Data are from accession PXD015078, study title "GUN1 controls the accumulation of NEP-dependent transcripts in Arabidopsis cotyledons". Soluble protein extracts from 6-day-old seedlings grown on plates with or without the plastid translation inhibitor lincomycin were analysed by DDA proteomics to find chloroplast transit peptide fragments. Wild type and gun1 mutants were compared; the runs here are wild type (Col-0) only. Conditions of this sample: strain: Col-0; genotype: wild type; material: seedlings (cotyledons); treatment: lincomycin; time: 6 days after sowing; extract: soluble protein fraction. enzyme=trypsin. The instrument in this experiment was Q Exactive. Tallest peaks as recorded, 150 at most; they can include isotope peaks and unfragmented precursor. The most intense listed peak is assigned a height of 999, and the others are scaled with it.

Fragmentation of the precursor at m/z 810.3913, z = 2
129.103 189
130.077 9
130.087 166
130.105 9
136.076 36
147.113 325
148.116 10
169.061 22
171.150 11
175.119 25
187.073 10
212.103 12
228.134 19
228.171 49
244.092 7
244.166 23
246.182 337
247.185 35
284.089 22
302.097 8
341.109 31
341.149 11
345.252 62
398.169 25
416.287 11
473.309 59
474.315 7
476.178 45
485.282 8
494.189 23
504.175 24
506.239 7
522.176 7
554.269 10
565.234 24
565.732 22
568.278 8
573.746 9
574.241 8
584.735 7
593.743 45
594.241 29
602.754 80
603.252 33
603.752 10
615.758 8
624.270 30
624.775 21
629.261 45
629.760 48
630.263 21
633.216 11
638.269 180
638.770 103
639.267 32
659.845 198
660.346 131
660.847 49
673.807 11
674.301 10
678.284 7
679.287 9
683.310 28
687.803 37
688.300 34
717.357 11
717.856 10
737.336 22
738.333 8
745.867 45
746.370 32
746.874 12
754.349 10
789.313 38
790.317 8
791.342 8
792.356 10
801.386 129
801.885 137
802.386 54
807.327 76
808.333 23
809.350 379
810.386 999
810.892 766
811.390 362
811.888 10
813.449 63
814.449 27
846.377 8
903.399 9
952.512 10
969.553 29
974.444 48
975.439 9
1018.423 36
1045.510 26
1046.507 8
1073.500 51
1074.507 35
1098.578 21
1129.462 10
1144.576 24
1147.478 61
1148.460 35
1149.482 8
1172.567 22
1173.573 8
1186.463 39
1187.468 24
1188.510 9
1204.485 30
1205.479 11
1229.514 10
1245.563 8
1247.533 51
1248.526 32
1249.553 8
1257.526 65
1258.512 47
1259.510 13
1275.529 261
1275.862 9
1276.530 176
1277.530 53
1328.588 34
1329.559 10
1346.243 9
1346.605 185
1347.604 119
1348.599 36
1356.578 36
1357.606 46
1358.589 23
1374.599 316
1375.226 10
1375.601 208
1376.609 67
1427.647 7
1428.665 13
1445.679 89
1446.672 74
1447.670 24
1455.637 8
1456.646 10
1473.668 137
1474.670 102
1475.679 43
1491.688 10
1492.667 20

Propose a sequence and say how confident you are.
{"EGDGYERPNEGAVVK": "99%"}

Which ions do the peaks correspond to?
129.103 [y1-H2O+]; 130.087 [y1-NH3+]; 130.105 [y1-H2O+ iso1]; 136.076 [Y immonium]; 147.113 [y1+]; 148.116 [y1+ iso1]; 169.061 [b2-H2O+]; 187.073 [b2+]; 212.103 [internal-PN]; 228.134 [internal-GAV]; 228.171 [y2-H2O+]; 244.092 [internal-NE]; 246.182 [y2+]; 247.185 [y2+ iso1]; 284.089 [b3-H2O+]; 302.097 [b3+]; 341.109 [b4-H2O+]; 341.149 [internal-PNE]; 345.252 [y3+]; 398.169 [internal-PNEG]; 416.287 [y4+]; 473.309 [y5+]; 474.315 [y5+ iso1]; 485.282 [y9++]; 494.189 [a5+]; 504.175 [b5-H2O+]; 506.239 [internal-GYER]; 522.176 [b5+]; 565.234 [b10-H2O++]; 565.732 [b10-H2O++ iso1]; 568.278 [internal-PNEGAV]; 593.743 [b11-H2O++]; 594.241 [b11-H2O++ iso1]; 602.754 [b11++]; 603.252 [b11++ iso1]; 603.752 [b11++ iso2]; 629.261 [b12-H2O++]; 629.760 [b12-NH3++]; 630.263 [b12-NH3++ iso1]; 633.216 [b6-H2O+]; 638.269 [b12++]; 638.770 [b12++ iso1]; 639.267 [b12++ iso2]; 659.845 [y12++]; 660.346 [y12++ iso1]; 660.847 [y12++ iso2]; 679.287 [b13-NH3++]; 687.803 [b13++]; 688.300 [b13++ iso1]; 717.357 [y13++]; 717.856 [y13++ iso1]; 737.336 [b14++]; 745.867 [y14++]; 746.370 [y14++ iso1]; 746.874 [y14++ iso2]; 789.313 [b7-H2O+]; 790.317 [b7-H2O+ iso1]; 801.386 [precursor-H2O++]; 801.885 [precursor-H2O++ iso1]; 802.386 [precursor-H2O++ iso2]; 807.327 [b7+]; 808.333 [b7+ iso1]; 810.386 [precursor++]; 810.892 [precursor++ iso1]; 811.390 [precursor++ iso2]; 811.888 [precursor++ iso3]; 813.449 [y8+]; 814.449 [y8+ iso1]; 952.512 [y9-NH3+]; 969.553 [y9+]; 1018.423 [b9+]; 1098.578 [y10+]; 1129.462 [b10-H2O+]; 1147.478 [b10+]; 1186.463 [b11-H2O+]; 1187.468 [b11-H2O+ iso1]; 1204.485 [b11+]; 1205.479 [b11+ iso1]; 1247.533 [a12+]; 1248.526 [a12+ iso1]; 1257.526 [b12-H2O+]; 1258.512 [b12-NH3+]; 1259.510 [b12-NH3+ iso1]; 1275.529 [b12+]; 1276.530 [b12+ iso1]; 1277.530 [b12+ iso2]; 1346.605 [a13+]; 1347.604 [a13+ iso1]; 1348.599 [a13+ iso2]; 1356.578 [b13-H2O+]; 1374.599 [b13+]; 1375.601 [b13+ iso1]; 1376.609 [b13+ iso2]; 1445.679 [a14+]; 1446.672 [a14+ iso1]; 1447.670 [a14+ iso2]; 1455.637 [b14-H2O+]; 1456.646 [b14-NH3+]; 1473.668 [b14+]; 1474.670 [b14+ iso1]; 1475.679 [b14+ iso2]